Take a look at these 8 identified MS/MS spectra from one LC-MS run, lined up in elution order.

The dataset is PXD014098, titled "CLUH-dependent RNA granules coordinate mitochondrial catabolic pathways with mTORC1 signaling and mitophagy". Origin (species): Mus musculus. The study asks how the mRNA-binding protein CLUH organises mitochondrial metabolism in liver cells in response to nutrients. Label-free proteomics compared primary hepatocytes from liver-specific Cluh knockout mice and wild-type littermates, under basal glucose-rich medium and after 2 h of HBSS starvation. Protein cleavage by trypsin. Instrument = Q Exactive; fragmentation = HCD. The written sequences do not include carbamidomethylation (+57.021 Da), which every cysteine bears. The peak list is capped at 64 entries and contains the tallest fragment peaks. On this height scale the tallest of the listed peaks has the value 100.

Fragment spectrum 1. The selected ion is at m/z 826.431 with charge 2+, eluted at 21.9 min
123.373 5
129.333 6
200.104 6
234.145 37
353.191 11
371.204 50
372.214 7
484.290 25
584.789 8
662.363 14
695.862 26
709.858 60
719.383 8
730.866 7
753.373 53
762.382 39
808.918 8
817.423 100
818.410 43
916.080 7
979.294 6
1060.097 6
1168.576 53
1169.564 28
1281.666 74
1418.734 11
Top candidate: AQEQQQRVAELHSK
Match probability: 90%
Other possibilities: nothing close
Peaks accounted for:
ion	m/z
b2	200.10
y2	234.15
y3-H2O	353.19
y3	371.20
y4	484.29
b10++	584.79
y11++	662.36
b12++	709.86
b13++	753.37
prec-H2O++	817.42
b10	1168.58
b11	1281.67
b12	1418.73

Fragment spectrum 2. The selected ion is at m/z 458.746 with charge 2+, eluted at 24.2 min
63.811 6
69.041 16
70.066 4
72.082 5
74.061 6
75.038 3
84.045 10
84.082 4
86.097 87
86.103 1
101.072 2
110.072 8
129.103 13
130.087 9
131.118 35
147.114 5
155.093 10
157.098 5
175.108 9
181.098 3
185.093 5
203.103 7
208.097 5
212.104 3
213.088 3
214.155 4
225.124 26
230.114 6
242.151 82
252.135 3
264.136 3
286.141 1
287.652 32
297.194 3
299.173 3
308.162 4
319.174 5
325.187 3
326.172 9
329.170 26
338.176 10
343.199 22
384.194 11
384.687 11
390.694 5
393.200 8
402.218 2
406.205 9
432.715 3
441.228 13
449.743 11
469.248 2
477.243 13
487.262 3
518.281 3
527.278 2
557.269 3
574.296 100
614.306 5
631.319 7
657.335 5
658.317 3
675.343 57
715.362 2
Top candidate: LQTPASGRS
Match probability: 99%
Other possibilities: nothing close
Species: Mus musculus
Peaks accounted for:
ion	m/z
P immonium	70.07
T immonium	74.06
Q-NH3 immonium	84.05
L/I immonium	86.10
Q immonium	101.07
internal QT-H2O	212.10
a2	214.16
b2-NH3	225.12
internal QT	230.11
b2	242.15
y6++	287.65
y3	319.17
b3-H2O	325.19
b3-NH3	326.17
y7-H2O++	329.17
y7++	338.18
b3	343.20
y8-H2O++	393.20
y4	406.21
prec-H2O++	449.74
y5	477.24
y6-NH3	557.27
y6	574.30
y7-H2O	657.34
y7-NH3	658.32
y7	675.34

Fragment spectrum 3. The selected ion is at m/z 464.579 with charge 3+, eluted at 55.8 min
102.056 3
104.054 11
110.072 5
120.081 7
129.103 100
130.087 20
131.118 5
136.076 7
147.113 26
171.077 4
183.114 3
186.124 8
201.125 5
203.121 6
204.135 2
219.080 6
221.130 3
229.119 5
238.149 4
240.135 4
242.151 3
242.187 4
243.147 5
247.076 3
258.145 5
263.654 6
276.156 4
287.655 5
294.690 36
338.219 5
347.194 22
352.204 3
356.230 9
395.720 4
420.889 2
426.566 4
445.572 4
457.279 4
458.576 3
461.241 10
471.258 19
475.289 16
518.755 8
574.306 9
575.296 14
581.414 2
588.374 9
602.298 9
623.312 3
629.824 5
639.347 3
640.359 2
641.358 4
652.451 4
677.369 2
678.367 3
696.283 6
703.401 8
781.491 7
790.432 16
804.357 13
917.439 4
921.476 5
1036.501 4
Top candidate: GGKLDMSDLKAEK
Match probability: 99%
Other possibilities: nothing close
Peaks accounted for:
ion	m/z
E immonium	102.06
M immonium	104.05
y1-H2O	129.10
y1-NH3	130.09
y1	147.11
internal GK	186.12
internal LD-CO	201.13
internal MS	219.08
internal LD	229.12
y4++	238.15
internal KL	242.19
b3	243.15
internal DM	247.08
y2-H2O	258.15
y2	276.16
y5++	294.69
b4-H2O	338.22
y3	347.19
y6++	352.20
b4	356.23
y7++	395.72
y11+++	426.57
y12+++	445.57
y4-H2O	457.28
prec-H2O+++	458.58
y8++	461.24
b5	471.26
y4	475.29
y9++	518.76
a6	574.31
y10++	575.30
y5	588.37
b6	602.30
b12++	623.31
y11++	639.35
y6	703.40
y7	790.43
b8	804.36
b9	917.44
y8	921.48
y9	1036.50

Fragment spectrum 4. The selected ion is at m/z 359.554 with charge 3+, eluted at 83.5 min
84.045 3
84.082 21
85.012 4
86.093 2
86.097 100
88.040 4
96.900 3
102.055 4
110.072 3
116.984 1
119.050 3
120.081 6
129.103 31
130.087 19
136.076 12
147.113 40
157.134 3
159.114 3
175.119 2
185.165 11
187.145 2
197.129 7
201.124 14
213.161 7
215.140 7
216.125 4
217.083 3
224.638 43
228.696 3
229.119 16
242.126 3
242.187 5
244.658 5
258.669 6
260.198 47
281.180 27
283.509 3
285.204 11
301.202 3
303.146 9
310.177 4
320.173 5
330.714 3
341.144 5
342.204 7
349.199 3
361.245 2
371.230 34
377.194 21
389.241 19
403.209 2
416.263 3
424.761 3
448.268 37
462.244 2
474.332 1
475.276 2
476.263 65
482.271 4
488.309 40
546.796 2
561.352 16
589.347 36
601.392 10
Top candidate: YRGVLVELK
Match probability: 99%
Other possibilities: nothing close
Species: Mus musculus
Peaks accounted for:
ion	m/z
E-H2O immonium	84.05
K-NH3 immonium	84.08
L/I immonium	86.10
E immonium	102.06
y1-H2O	129.10
y1-NH3	130.09
Y immonium	136.08
y1	147.11
internal VL-CO	185.17
internal VE-CO	201.12
internal VL	213.16
internal VE	229.12
y2-H2O	242.19
y4++	244.66
y2	260.20
y5++	301.20
b2-NH3	303.15
b2	320.17
internal LVE	342.20
a3	349.20
y3-H2O	371.23
b3	377.19
y3	389.24
a4	448.27
b4	476.26
y4	488.31
a5	561.35
b5	589.35
y5	601.39

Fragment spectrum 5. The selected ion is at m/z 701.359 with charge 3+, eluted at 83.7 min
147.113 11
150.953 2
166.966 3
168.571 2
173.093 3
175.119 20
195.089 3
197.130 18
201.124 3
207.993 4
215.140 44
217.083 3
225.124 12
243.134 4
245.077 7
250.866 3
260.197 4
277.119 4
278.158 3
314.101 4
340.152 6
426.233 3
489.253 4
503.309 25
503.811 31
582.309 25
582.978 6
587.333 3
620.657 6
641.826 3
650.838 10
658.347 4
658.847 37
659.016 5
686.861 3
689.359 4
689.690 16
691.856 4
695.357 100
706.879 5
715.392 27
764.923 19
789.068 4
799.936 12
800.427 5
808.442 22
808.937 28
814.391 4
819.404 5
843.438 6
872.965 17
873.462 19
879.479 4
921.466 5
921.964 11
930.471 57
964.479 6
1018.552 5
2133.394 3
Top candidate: ELDESVLGQTGPYRRPER
Match probability: 90%
Other possibilities: nothing close
Species: Mus musculus
Peaks accounted for:
ion	m/z
y1	175.12
a2	215.14
internal ES	217.08
b2-H2O	225.12
b2	243.13
internal DE	245.08
b3-H2O	340.15
y15+++	582.31
y17+++	658.35
y11++	658.85
prec-H2O+++	695.36
y12-NH3++	706.88
y12++	715.39
y13++	764.92
y14-NH3++	799.94
y14++	808.44
y14++ M+1	808.94
y15++	872.97
y15++ M+1	873.46
y16-H2O++	921.47
y16-NH3++	921.96
y16++	930.47
b17++	964.48

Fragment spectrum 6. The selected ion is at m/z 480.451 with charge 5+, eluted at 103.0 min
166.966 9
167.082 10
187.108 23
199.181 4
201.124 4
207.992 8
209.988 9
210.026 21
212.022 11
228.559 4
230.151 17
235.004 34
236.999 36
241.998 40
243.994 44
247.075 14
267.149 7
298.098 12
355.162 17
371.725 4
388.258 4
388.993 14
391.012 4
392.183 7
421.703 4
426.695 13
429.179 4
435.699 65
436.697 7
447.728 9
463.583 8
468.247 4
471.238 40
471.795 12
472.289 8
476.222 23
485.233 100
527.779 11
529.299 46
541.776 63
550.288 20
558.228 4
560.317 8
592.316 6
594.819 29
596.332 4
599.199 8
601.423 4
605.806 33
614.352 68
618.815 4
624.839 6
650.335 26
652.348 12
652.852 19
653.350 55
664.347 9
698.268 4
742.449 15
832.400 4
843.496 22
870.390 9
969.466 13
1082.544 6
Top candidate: HCSERLSVLQMDVTKPEQIK
Match probability: 99%
Other possibilities: nothing close
Species: Mus musculus
Peaks accounted for:
ion	m/z
internal SV	187.11
internal LS	201.12
internal TK	230.15
internal MD	247.08
b2	298.10
internal PEQ	355.16
y6++	371.73
y3	388.26
b6++	392.18
b7-H2O++	426.70
b7++	435.70
internal PEQI	468.25
b8++	485.23
y9++	529.30
b9++	541.78
y10++	594.82
b10++	605.81
y5	614.35
y11-NH3++	650.34
y6	742.45
y7	843.50
b7	870.39
b8	969.47
b9	1082.54

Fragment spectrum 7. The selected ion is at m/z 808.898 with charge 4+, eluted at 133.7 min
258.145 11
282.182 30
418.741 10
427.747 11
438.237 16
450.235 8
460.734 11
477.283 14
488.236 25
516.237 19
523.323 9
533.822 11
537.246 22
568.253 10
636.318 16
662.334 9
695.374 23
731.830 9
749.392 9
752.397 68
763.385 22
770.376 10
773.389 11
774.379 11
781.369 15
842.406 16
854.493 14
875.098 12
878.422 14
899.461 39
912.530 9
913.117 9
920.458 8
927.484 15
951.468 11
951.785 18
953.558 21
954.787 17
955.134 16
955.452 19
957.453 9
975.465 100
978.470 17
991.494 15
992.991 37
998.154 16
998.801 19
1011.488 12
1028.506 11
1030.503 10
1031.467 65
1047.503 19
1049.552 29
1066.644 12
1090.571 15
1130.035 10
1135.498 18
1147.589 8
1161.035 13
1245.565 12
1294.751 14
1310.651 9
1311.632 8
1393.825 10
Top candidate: VTVAGLAGKDPVQCSRDVMICPDTSLEDAK
Match probability: 90%
Other possibilities: nothing close
Species: Mus musculus
Peaks accounted for:
ion	m/z
b3-H2O	282.18
y9++	488.24
b6-H2O	523.32
y10++	568.25
y6	662.33
y7	763.39
y8	878.42
b18++	927.48
y26+++	954.79
y9-H2O	957.45
y9	975.47
y27+++	978.47
b19++	992.99
y28+++	1011.49
b20++	1049.55
y10	1135.50
y20++	1161.04

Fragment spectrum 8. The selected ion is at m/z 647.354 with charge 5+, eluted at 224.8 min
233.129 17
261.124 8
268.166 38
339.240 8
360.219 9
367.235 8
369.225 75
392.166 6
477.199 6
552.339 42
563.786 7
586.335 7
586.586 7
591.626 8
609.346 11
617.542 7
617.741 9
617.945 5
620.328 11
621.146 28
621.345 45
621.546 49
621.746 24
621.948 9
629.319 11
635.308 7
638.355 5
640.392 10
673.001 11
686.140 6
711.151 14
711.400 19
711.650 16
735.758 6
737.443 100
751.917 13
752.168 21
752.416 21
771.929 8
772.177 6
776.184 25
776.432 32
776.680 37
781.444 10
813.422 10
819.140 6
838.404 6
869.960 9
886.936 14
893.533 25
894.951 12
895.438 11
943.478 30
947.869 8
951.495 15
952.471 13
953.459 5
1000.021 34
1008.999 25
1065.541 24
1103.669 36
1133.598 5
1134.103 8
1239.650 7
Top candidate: MPYTDAVIHEIQRFSDLIPIGVPHRVTK
Match probability: 90%
Other possibilities: nothing close
Species: Mus musculus
Peaks accounted for:
ion	m/z
internal PIG	268.17
y6-H2O++	360.22
internal PIGV	367.24
y6++	369.23
b3	392.17
internal PYTD	477.20
y10++	552.34
y27^5	621.15
y27^5 M+1	621.35
y27^5 M+2	621.55
y27^5 M+3	621.75
b16+++	635.31
y5	640.39
b17+++	673.00
y19+++	735.76
y6	737.44
y20+++	781.44
y21+++	819.14
y8	893.53
b15++	894.95
y25+++	947.87
b17++	1009.00
b18++	1065.54
y10	1103.67
b22-H2O++	1239.65